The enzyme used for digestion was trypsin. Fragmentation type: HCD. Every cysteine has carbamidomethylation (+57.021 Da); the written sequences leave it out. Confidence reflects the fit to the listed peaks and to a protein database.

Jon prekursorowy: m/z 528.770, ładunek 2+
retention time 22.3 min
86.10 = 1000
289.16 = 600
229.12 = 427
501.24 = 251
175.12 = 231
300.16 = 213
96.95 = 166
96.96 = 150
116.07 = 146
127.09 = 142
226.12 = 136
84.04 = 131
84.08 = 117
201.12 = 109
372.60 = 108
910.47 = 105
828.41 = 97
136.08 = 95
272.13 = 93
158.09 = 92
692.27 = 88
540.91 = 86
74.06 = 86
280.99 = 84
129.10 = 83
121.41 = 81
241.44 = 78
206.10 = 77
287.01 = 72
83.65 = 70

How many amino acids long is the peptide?
9 residues in total.

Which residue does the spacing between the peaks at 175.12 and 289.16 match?
The gap is 114.04, which matches asparagine (N), residue mass 114.04.

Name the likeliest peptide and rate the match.
DLALHMSNR
Match confidence: 90%

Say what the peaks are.
86.10	imm. L/I
289.16	y2+
229.12	b2+
175.12	y1+
300.16	b3+
201.12	a2+
828.41	y7+
272.13	y2-NH3+
158.09	y1-NH3+